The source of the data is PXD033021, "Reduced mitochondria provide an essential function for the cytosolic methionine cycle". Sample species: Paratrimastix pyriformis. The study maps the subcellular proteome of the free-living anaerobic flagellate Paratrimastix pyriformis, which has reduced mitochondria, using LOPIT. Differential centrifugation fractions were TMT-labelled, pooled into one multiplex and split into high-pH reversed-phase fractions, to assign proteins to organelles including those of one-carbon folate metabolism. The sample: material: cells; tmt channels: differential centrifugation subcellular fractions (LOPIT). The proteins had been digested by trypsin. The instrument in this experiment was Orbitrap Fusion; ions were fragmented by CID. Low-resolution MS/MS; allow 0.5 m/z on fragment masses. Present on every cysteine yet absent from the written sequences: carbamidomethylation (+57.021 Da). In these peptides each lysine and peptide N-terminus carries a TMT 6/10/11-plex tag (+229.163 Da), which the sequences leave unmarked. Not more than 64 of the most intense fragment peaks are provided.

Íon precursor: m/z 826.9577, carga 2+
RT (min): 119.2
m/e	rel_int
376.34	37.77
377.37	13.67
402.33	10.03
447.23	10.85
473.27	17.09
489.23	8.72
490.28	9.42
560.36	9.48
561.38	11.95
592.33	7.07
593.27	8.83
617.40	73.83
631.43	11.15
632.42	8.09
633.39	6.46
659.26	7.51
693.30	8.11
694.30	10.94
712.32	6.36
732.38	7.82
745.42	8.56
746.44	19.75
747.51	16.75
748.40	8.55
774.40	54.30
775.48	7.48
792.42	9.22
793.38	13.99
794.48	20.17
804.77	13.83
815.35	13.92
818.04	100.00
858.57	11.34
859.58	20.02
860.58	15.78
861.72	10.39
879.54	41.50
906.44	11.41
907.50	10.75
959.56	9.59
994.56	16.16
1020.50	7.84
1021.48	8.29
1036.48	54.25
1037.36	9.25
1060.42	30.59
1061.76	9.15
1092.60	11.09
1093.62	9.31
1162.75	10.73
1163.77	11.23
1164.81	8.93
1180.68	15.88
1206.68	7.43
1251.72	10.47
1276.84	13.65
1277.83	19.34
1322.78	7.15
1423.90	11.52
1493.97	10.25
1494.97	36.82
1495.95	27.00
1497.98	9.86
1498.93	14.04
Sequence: TAAWDFDGLAK [0.99]
Modified residues: only the fixed ones
Monoisotopic mass: 1651.8976 Da
Error: +2.0 ppm
Explained intensity: 51%
Backbone bonds with an ion: 10 of 10
Species: Paratrimastix pyriformis
Observed mass: 1651.901 Da
Fragment ions: 376.34 = y1+, 447.23 = y2+, 560.36 = y3+, 617.40 = y4+, 732.38 = y5+, 879.54 = y6+, 994.56 = y7+, 1180.68 = y8+, 1251.72 = y9+, 1322.78 = y10+, 402.33 = b2+, 473.27 = b3+, 659.26 = b4+, 774.40 = b5+, 1036.48 = b7+, 1206.68 = b9+, 631.43 = a4+, 746.44 = a5+, 818.04 = precursor-H2O++, 377.37 = y1+ isotope, 775.48 = b5+ isotope, 1037.36 = b7+ isotope